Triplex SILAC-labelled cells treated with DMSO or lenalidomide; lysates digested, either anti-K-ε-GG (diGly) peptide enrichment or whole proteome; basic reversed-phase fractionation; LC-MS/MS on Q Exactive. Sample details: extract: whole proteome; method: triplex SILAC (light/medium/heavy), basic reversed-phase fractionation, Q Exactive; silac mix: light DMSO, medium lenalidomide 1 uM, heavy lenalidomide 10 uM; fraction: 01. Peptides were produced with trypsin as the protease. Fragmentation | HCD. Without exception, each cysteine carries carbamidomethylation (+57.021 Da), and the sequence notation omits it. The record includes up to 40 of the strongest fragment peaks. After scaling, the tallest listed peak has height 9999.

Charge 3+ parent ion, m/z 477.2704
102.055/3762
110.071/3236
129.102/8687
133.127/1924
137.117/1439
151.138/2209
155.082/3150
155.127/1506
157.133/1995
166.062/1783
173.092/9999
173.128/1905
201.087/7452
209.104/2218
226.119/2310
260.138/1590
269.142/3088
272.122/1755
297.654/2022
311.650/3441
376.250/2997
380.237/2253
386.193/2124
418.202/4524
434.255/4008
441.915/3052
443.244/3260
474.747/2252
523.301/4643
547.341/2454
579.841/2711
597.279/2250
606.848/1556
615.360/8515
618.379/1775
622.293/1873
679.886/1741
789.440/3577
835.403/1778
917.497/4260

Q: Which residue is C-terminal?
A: Lysine, written K.

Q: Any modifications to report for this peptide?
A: No, none.

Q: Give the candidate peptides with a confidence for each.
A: AEALKQGNAIMRK
Est. probability: 0.99
Runners-up: nothing close

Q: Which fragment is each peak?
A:
y3: 434.255
y4: 547.341
y5: 618.379
y7: 789.440
y8: 917.497
y9^2: 523.301
y10^2: 579.841
y11^2: 615.360
y12^2: 679.886
b2: 201.087
b3: 272.122
y1-H2O: 129.102
y11-NH3^2: 606.848
a2: 173.092
imm(E): 102.055

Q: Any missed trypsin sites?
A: Cleavage was missed after K5 and R12, for a total of 2.

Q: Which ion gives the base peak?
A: Peak at m/z 173.092, assigned a2: the first 2 residues (AE), charge 1+, minus CO.